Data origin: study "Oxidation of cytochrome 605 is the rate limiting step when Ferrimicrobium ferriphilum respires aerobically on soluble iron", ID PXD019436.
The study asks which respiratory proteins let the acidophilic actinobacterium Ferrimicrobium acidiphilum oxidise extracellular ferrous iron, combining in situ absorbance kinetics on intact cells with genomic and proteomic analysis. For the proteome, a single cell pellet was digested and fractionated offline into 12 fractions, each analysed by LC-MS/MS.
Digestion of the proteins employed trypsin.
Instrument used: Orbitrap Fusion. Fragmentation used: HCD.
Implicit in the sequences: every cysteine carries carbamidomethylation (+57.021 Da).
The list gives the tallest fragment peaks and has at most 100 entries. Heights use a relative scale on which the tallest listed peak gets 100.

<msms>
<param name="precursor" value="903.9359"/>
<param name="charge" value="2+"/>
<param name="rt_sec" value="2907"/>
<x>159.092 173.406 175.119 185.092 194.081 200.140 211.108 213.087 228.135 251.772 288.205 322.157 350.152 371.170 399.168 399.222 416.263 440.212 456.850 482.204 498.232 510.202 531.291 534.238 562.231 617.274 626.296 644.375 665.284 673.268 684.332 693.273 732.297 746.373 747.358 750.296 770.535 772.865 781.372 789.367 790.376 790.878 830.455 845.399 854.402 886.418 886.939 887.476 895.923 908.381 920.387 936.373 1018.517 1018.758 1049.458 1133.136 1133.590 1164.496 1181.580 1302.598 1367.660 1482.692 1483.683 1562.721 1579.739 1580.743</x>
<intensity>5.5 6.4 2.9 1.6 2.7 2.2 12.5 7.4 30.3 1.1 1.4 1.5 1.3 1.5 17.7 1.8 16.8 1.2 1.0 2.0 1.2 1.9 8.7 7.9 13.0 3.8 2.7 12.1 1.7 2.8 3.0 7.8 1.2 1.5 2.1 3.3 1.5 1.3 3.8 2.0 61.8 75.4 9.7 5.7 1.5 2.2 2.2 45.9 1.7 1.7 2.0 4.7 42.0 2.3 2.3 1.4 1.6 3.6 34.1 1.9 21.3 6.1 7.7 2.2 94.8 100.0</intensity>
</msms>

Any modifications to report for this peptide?
No reportable modification.

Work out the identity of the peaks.
159.092 imm. W, 175.119 y1, 185.092 internal-PD-28, 200.140 a2, 211.108 b2-17, 213.087 internal-PD, 228.135 b2, 288.205 y2, 322.157 internal-WY-28, 350.152 internal-WY, 399.168 internal-PDW, 416.263 y4, 440.212 b4, 531.291 y5, 562.231 internal-PDWY, 626.296 b5, 644.375 y6, 684.332 y11^2, 693.273 internal-PDWYM, 750.296 internal-PDWYMG, 781.372 y13-18^2, 789.367 b6, 790.376 y13^2, 790.878 y13^2+i, 830.455 y7, 845.399 y14-18^2, 854.402 y14^2, 887.476 y8, 1018.517 y9, 1181.580 y10, 1367.660 y11, 1482.692 y12, 1483.683 y12+i, 1562.721 y13-17, 1579.739 y13, 1580.743 y13+i

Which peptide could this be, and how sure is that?
VQPDWYMGWLDGALR
Probability correct: 0.99